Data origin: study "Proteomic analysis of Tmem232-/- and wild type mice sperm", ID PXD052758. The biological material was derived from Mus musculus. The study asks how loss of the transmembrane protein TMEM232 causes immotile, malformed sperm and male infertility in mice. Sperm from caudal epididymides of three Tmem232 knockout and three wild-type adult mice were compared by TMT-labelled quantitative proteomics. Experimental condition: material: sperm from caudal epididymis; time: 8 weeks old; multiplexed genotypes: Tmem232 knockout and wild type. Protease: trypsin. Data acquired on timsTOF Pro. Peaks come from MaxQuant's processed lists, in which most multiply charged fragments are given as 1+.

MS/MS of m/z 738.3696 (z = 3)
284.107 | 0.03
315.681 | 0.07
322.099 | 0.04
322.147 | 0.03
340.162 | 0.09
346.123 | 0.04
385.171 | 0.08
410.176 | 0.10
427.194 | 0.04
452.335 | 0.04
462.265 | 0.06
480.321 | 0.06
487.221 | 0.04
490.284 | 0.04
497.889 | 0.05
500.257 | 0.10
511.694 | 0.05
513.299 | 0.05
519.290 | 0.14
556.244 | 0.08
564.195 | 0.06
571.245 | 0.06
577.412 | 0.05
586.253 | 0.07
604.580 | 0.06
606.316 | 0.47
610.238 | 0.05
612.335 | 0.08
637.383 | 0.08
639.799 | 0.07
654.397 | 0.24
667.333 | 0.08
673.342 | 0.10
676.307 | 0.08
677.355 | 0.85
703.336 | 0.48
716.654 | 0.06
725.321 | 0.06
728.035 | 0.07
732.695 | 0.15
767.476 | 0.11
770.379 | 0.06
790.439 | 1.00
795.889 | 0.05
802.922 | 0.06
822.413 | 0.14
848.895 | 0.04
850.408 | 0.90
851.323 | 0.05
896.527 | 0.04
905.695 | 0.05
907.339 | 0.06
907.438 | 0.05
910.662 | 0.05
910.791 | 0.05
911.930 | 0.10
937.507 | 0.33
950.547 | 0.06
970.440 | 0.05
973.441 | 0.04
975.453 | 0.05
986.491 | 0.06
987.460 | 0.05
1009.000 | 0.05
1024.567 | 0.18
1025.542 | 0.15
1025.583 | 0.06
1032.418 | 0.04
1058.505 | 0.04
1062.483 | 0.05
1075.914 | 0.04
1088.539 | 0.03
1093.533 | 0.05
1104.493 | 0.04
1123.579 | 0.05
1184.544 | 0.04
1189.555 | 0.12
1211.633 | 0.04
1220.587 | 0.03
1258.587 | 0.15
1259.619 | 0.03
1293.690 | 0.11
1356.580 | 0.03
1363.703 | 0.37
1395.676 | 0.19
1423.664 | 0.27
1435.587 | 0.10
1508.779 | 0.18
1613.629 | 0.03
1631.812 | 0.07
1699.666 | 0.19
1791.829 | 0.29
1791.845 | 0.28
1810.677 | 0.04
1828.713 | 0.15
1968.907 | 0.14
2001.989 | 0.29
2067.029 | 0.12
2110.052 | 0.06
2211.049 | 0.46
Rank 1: KATC[Carbamidomethyl]ELFPNQSFLASGSSIR (strong, 90%)
Formula: C96H153N27O31S | Precursor mass error: -3.5 ppm | Explained intensity: 47% | Bonds covered: 9 of 19 | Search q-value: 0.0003 | Neutral mass: 2212.087 Da | Stretches of unproven order: K1-L6, P8-Q10, S17-R20
Peaks accounted for: 790.439 is y8, 850.408 is b7, 677.355 is y7, 703.336 is b6, 606.316 is y6, 1363.703 is y13, 937.507 is y9, 1423.664 is b12, 1395.676 is a12, 1258.587 is b11-H2O, 732.695 is parent-NH3 3+, 519.290 is y5, 822.413 is a7, 1189.555 is b10, 673.342 is y13-H2O 2+, 340.162 is PNQ internal, 462.265 is y4, 795.889 is b14-NH3 2+, 427.194 is PNQS internal